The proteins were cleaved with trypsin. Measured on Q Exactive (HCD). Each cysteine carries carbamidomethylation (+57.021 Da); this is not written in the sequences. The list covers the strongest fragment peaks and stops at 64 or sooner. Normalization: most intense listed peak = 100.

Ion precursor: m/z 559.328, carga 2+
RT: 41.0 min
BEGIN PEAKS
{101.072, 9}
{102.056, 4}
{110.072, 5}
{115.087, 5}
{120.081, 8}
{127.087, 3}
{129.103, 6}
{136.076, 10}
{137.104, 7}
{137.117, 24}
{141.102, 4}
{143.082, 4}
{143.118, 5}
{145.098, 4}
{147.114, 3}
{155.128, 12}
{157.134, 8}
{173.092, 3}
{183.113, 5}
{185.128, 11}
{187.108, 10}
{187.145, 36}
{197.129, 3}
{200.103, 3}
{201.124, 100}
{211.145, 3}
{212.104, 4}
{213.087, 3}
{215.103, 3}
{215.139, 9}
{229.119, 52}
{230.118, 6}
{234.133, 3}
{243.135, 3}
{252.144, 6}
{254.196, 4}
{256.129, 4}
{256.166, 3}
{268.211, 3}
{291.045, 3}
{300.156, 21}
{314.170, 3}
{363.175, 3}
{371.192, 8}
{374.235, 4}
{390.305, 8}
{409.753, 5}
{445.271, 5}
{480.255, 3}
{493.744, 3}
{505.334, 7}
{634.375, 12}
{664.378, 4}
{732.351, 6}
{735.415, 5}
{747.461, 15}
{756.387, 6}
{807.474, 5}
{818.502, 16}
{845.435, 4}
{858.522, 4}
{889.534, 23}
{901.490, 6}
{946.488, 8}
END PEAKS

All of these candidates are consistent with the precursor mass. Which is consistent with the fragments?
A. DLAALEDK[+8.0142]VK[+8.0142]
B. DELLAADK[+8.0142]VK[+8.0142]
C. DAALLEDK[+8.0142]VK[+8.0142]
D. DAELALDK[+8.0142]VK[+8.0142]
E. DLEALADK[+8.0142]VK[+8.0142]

Option A. Matched ions (b and y): 14 for A, 4 for B, 8 for C, 4 for D and 7 for E.

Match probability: 99%
Peak annotations:
  155.13 y1
  254.20 y2
  390.31 y3
  505.33 y4
  634.38 y5
  747.46 y6
  374.24 y6++
  818.50 y7
  409.75 y7++
  889.53 y8
  445.27 y8++
  229.12 b2
  300.16 b3
  371.19 b4
  137.12 y1-H2O
  201.12 a2
  115.09 int AA-CO
  143.08 int AA
  157.13 int LA-CO
  185.13 int LA
  215.14 int LE-CO
  243.14 int LE
  252.14 int DK[+8.0142]
  256.17 int LAA
  314.17 int ALE
  480.26 int EDK[+8.0142]V
  102.06 immonium E